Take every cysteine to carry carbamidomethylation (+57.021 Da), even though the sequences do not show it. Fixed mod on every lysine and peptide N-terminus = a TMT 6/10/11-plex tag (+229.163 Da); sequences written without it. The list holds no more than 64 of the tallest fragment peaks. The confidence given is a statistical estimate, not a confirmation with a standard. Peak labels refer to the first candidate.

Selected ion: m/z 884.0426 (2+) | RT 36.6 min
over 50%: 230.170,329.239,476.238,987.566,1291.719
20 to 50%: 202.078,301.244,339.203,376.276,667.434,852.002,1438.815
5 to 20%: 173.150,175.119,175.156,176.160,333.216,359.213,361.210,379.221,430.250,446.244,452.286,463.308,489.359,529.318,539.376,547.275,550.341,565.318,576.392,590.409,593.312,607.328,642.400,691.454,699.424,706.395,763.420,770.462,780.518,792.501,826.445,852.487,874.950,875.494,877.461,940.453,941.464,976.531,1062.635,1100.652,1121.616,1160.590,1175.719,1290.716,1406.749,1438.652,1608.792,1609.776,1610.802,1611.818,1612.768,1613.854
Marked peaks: 376.28 = y1, 463.31 = y2, 576.39 = y3, 987.57 = y7, 1100.65 = y8, 329.24 = b1, 539.38 = b3, 667.43 = b4, 780.52 = b5, 301.24 = a1, 339.20 = internal PLQ, 452.29 = internal PLQI, 230.17 = intact tag
Candidates:
  VPLQIPANEISK (0.99)
Chemical formula: C75[13C]8H141N17[15N]2O22 | Explained intensity: 40% | Bond coverage: 7 of 11 | Residues whose order the peaks leave open: P2-L3, P6-E9

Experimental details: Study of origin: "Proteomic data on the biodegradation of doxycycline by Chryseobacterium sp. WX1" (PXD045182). Source species: Chryseobacterium sp. P567. The digest was prepared with trypsin. The spectra come from Orbitrap Exploris 480, and fragmentation was by HCD.